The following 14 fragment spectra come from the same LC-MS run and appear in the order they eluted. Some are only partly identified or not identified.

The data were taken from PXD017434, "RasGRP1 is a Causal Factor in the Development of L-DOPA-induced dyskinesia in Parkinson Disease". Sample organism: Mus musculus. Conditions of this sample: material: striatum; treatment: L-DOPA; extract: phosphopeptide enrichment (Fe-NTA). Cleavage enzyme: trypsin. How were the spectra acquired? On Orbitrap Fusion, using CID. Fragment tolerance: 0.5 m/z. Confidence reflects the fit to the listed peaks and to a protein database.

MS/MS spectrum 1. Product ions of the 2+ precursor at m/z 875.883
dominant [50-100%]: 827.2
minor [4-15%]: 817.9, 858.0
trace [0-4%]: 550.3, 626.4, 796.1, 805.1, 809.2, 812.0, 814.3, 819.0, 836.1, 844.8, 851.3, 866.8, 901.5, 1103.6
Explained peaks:
626.4,y_6
1103.6,y_11
550.3,b_3-H3PO4
827.2,p-H3PO4^2
Possible identities:
  (+229.16)-HNS(+79.97)TTSSTSSGGYR - 75%
  something else - 25%
Precursor neutral mass: 1749.751 Da

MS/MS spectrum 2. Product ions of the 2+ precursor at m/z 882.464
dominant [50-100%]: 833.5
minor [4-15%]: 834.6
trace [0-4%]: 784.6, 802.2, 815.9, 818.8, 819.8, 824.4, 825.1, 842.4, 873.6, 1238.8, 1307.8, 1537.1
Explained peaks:
1238.8,b_7
1307.8,b_8-H3PO4
833.5,p-H3PO4^2
Possible identities:
  (+229.16)-K(+229.16)SEVQAHS(+79.97)PSR - 55%
  (+229.16)-K(+229.16)SEVQAHSPS(+79.97)R - 5%
  something else - 40%
Precursor neutral mass: 1762.913 Da

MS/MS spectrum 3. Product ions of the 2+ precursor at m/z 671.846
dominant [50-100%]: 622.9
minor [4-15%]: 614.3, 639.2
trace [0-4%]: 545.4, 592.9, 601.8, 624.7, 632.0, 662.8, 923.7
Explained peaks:
923.7,b_7-H3PO4
622.9,p-H3PO4^2
662.8,p-H2O^2
Possible identities:
  (+229.16)-GS(+79.97)PVRQSFR - 45%
  (+229.16)-GSPVRQS(+79.97)FR - 15%
  something else - 40%
Precursor neutral mass: 1341.677 Da

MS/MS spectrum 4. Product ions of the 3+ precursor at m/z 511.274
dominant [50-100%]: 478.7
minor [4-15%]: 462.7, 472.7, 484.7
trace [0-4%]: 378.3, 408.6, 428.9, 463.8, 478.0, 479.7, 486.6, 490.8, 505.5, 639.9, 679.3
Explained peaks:
679.3,y_6
378.3,b_3-H3PO4^2
472.7,b_5-H3PO4^2
478.7,p-H3PO4^3
505.5,p-H2O^3
Possible identities:
  (+229.16)-K(+229.16)VS(+79.97)TSGQMR - 80%
  (+229.16)-K(+229.16)VST(+79.97)SGQMR - 10%
Precursor neutral mass: 1530.800 Da

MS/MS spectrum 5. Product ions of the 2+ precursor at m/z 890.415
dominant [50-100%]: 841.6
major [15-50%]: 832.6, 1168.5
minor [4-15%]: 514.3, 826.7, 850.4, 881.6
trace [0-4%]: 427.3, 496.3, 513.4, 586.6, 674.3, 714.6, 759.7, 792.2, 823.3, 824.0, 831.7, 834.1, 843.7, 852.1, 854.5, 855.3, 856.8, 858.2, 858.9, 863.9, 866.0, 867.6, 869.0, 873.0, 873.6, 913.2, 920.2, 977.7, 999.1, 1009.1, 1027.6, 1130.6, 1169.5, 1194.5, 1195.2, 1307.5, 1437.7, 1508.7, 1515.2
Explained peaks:
1168.5,y_11
1437.7,b_12
514.3,b_4-H3PO4
920.2,b_7-H2O
841.6,p-H3PO4^2
881.6,p-H2O^2
1169.5,y_11+i
Possible identities:
  (+229.16)-AGSS(+79.97)PTQGAQNEAPR - 60%
  (+229.16)-AGS(+79.97)SPTQGAQNEAPR - 25%
Precursor neutral mass: 1778.815 Da

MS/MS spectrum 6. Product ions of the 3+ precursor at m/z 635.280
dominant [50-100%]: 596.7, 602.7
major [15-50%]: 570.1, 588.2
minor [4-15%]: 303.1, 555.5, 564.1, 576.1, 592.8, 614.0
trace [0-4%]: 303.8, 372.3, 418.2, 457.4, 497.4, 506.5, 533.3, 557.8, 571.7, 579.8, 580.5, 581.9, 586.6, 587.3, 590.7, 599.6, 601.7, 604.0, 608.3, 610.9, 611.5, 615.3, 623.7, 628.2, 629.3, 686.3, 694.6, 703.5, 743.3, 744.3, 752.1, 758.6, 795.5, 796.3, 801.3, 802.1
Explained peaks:
303.1,y_3
418.2,y_4
555.5,b_5^2
686.3,b_7^2
801.3,b_9^2
372.3,b_3-H3PO4^2
506.5,b_5-H3PO4^2
579.8,b_6-H3PO4^2
602.7,p-H3PO4^3
Possible identities:
  (+229.16)-K(+229.16)SS(+79.97)TS(+79.97)FDDDAGR - 40%
  (+229.16)-K(+229.16)S(+79.97)STS(+79.97)FDDDAGR - 25%
  (+229.16)-K(+229.16)SS(+79.97)T(+79.97)SFDDDAGR - 15%
  (+229.16)-K(+229.16)S(+79.97)ST(+79.97)SFDDDAGR - 10%
Precursor neutral mass: 1902.818 Da

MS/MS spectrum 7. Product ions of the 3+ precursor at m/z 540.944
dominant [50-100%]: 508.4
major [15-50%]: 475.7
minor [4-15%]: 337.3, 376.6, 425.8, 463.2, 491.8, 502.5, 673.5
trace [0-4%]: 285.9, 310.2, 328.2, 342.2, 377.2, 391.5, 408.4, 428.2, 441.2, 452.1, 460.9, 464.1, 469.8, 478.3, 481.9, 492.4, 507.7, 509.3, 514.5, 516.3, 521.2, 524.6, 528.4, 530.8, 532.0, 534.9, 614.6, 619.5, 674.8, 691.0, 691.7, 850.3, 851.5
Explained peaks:
463.2,y_2
673.5,y_4
337.3,y_4^2
285.9,b_3-H3PO4^2
425.8,b_5-H3PO4^2
376.6,y_8-H3PO4^3 or y_1
508.4,p-H3PO4^3
464.1,y_2+i
Possible identities:
  (+229.16)-S(+79.97)RDLS(+79.97)PISK(+229.16) - 99%
Matched intensity: 65%; Cleavages seen: 2 of 8; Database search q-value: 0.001; Precursor neutral mass: 1619.810 Da; Order not fixed by the main ion series: S1-S5, P6-I7, S8-K9

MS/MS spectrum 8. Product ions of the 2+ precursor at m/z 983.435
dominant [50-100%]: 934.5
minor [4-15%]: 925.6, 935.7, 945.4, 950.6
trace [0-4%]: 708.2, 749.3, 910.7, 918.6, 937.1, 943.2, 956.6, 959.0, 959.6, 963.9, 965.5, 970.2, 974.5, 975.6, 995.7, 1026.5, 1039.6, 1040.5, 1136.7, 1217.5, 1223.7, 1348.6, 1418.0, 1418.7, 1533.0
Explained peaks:
950.6,b_6
918.6,y_10-H3PO4
934.5,p-H3PO4^2
974.5,p-H2O^2
Possible identities:
  (+229.16)-EQMMNSSVSS(+79.97)GSGSLR - 30%
  (+229.16)-EQMMNSSVSSGS(+79.97)GSLR - 25%
  (+229.16)-EQMMNSSVSSGSGS(+79.97)LR - 25%
  (+229.16)-EQMMNSSVS(+79.97)SGSGSLR - 5%
Precursor neutral mass: 1964.855 Da

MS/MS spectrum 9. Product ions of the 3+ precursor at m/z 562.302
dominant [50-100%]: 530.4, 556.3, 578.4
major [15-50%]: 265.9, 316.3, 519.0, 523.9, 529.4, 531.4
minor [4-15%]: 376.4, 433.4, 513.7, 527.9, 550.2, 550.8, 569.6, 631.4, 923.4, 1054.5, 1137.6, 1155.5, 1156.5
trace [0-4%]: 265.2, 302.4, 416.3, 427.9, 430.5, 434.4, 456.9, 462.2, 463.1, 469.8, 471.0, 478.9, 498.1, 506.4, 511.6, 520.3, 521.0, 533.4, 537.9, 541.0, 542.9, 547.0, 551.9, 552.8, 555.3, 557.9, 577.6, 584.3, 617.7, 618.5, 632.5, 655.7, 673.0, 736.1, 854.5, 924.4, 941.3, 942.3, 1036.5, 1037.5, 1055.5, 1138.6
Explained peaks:
376.4,y_1
433.4,y_2
530.4,y_3
265.9,y_3^2
631.4,y_4
316.3,y_4^2
854.5,b_5
427.9,b_5^2
941.3,b_6
1054.5,b_7
527.9,b_7^2
1155.5,b_8
578.4,b_8^2
923.4,b_6-H2O
462.2,b_6-H2O^2
519.0,b_7-H2O^2
1137.6,b_8-H2O
529.4,b_8-H3PO4^2
569.6,b_8-H2O^2
556.3,p-H2O^3
434.4,y_2+i
531.4,y_3+i
632.5,y_4+i
942.3,b_6+i
1055.5,b_7+i
1156.5,b_8+i
Possible identities:
  (+229.16)-TVS(+79.97)QESLTPGK(+229.16) - 90%
  (+229.16)-T(+79.97)VSQESLTPGK(+229.16) - 5%
Matched intensity: 84%; Cleavages seen: 6 of 10; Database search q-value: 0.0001; Precursor neutral mass: 1683.884 Da; Order not fixed by the main ion series: T1-E5

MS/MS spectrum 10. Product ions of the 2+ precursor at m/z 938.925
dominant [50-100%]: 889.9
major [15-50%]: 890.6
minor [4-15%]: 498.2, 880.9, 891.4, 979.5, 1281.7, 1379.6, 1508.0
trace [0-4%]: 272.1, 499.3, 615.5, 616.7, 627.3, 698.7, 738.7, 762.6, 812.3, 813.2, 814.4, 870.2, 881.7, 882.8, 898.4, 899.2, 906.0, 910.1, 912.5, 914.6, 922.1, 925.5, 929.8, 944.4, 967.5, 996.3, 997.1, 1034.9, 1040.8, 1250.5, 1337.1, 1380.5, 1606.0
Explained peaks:
498.2,y_4
627.3,y_5
979.5,y_8
1250.5,b_11
1379.6,b_12
967.5,b_9-H3PO4
1281.7,b_12-H3PO4
889.9,p-H3PO4^2
499.3,y_4+i
1380.5,b_12+i
Possible identities:
  (+42.01)-AATDLERVS(+79.97)NAEPEPR - 95%
Matched intensity: 60%; Cleavages seen: 3 of 15; Precursor neutral mass: 1875.835 Da; Order not fixed by the main ion series: A1-V8, S9-A11, P13-R16

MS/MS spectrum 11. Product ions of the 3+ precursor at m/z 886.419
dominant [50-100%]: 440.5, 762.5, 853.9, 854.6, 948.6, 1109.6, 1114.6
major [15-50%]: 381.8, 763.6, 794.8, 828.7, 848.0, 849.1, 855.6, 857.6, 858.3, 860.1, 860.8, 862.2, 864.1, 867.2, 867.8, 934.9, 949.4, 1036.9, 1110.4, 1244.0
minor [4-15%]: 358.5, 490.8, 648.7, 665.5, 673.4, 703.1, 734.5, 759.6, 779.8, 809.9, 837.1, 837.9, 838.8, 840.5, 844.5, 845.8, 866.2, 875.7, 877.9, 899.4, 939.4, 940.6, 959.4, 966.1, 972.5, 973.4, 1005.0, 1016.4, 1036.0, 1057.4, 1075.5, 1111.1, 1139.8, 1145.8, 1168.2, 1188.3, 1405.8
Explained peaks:
440.5,y_4
665.5,y_6
762.5,y_7
381.8,y_7^2
875.7,y_8
972.5,y_9
1139.8,y_10
1075.5,b_7
1405.8,b_11
948.6,b_15^2
1109.6,b_18^2
857.6,y_8-H2O
899.4,b_15-H3PO4^2
853.9,p-H3PO4^3
763.6,y_7+i
Possible identities:
  (+229.16)-HDYVEDSSEGGLS(+79.97)PLPPQPPAR - 90%
Matched intensity: 39%; Cleavages seen: 8 of 21; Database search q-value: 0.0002; Precursor neutral mass: 2656.235 Da; Order not fixed by the main ion series: H1-S7, S8-G11, P17-Q18, P19-R22

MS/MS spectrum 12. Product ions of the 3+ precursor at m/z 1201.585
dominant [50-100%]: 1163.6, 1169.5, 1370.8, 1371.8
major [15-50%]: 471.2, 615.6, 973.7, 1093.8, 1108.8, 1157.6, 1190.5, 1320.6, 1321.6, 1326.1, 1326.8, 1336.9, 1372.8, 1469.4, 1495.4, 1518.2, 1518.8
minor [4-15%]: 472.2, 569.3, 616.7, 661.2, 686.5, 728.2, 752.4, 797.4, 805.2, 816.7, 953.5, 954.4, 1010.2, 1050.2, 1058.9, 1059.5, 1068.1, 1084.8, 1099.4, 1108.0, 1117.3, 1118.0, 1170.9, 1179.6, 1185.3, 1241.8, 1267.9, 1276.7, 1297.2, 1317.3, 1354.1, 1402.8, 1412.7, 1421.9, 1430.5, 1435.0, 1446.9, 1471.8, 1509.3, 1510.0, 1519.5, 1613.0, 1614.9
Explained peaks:
615.6,y_4
1370.8,y_12
1297.2,y_23^2
1326.1,y_24^2
1469.4,y_27^2
1518.2,y_28^2
569.3,b_3
953.5,b_7
1402.8,b_25^2
1276.7,y_24-H3PO4^2
471.2,b_3-H3PO4
661.2,b_11-H3PO4^2
973.7,y_8 or b_16^2
1354.1,b_25-H3PO4^2 or y_12-NH3
472.2,b_3-H3PO4+i
616.7,y_4+i
1371.8,y_12+i
Possible identities:
  (+229.16)-SAT(+79.97)PATDGRAT(+79.97)PATEESTVPATQSSALPAAK(+229.16) - 40%
  (+229.16)-S(+79.97)ATPATDGRAT(+79.97)PATEESTVPATQSSALPAAK(+229.16) - 10%
  (+229.16)-SAT(+79.97)PATDGRATPATEES(+79.97)TVPATQSSALPAAK(+229.16) - 10%
  (+229.16)-SAT(+79.97)PATDGRATPATEEST(+79.97)VPATQSSALPAAK(+229.16) - 5%
  something else - 35%
Precursor neutral mass: 3601.733 Da

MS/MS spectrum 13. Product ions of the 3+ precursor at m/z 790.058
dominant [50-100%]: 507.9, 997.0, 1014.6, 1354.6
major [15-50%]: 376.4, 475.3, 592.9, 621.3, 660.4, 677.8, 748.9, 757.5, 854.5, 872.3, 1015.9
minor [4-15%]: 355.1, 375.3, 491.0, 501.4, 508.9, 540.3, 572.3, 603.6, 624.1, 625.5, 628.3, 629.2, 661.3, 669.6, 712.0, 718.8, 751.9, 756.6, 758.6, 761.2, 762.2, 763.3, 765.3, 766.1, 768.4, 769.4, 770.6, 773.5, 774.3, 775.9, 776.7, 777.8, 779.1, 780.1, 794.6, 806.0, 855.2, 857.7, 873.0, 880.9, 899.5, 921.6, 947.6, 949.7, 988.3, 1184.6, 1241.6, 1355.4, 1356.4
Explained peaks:
376.4,y_1
475.3,y_2
603.6,y_3
660.4,y_4
1014.6,y_7
507.9,y_7^2
748.9,y_12^2
625.5,b_3
872.3,b_5
1241.6,b_9
621.3,b_9^2
1354.6,b_10
947.6,b_15^2
997.0,b_16^2
899.5,y_6-H2O
774.3,b_5-H3PO4
572.3,b_9-H3PO4^2
629.2,b_10-H3PO4^2
806.0,b_13-H3PO4^2
592.9,b_8^2 or y_9^2
677.8,b_10^2 or b_11-H3PO4^2
1184.6,b_8 or y_9
757.5,p-H3PO4^3
661.3,y_4+i
1355.4,b_10+i
Possible identities:
  (+229.16)-S(+79.97)LDSC(+57.02)PSQGLPQEGQVK(+229.16) - 65%
  (+229.16)-SLDS(+79.97)C(+57.02)PSQGLPQEGQVK(+229.16) - 35%
Precursor neutral mass: 2367.152 Da

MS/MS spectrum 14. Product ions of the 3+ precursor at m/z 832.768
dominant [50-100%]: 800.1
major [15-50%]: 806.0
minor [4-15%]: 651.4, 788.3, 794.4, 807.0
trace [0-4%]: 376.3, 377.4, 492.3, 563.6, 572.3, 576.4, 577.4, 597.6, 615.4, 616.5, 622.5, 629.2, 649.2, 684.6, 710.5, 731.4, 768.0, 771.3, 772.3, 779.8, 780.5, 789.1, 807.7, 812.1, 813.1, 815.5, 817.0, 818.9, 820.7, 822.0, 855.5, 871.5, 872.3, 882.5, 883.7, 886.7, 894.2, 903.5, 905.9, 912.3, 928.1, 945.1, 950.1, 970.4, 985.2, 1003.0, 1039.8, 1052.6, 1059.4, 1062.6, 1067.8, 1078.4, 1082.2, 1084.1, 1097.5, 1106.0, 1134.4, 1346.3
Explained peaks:
376.3,y_1
576.4,y_3
807.7,y_10^2
1003.0,y_13^2
377.4,b_1
651.4,y_8-H3PO4^2
806.0,b_10-H3PO4^2
912.3,b_12-H3PO4^2
800.1,p-H3PO4^3
Possible identities:
  (+229.16)-FDLYDVDSK(+229.16)S(+79.97)PDLSK(+229.16) - 85%
  (+229.16)-FDLYDVDS(+79.97)K(+229.16)SPDLSK(+229.16) - 10%
Matched intensity: 52%; Cleavages seen: 5 of 14; Precursor neutral mass: 2495.282 Da; Order not fixed by the main ion series: L3-D5, V6-D12, L13-S14